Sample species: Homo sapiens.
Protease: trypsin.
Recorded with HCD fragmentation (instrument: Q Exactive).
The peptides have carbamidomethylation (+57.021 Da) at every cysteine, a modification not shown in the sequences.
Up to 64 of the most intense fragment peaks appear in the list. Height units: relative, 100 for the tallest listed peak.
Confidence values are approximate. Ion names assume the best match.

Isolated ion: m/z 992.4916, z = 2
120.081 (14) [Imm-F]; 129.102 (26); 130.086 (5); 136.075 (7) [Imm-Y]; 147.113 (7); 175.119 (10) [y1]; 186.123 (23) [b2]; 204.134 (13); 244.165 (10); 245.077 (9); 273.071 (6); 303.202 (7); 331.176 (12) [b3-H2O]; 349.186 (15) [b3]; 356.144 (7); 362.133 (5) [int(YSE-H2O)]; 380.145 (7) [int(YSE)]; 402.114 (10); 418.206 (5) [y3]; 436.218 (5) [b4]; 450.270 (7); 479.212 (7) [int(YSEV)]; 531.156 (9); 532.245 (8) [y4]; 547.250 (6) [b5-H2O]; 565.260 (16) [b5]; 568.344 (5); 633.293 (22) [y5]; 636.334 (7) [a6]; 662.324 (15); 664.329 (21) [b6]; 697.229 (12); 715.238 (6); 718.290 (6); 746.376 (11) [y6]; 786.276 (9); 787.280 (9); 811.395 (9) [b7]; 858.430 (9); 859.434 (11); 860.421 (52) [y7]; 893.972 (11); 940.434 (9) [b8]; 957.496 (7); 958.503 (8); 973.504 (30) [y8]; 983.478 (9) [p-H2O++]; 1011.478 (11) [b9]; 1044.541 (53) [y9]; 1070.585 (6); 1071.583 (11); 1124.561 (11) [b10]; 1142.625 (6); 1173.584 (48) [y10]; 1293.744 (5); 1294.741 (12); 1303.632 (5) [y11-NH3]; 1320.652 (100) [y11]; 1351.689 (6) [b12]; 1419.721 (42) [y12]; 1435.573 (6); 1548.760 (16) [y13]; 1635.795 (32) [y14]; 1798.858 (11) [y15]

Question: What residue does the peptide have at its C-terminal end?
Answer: Arginine, R.

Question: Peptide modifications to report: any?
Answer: No modification to report.

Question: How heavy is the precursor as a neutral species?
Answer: Neutral mass: 1982.969 Da; formula: (m/z − 1.00728) × 2.

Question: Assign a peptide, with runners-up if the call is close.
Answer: GKYSEVFEAINITNNER, probability 99%

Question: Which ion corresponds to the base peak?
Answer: m/z 1320.652 represents y11, namely the last 11 residues (FEAINITNNER), charge 1+.

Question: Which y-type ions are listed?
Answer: y1, y3, y4, y5, y6, y7, y8, y9, y10, y11, y12, y13, y14 and y15.

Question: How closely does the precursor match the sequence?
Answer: By calculation the m/z is 992.4922, which means an error of -0.6 ppm.

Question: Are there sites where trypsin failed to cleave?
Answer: 1, namely after K2.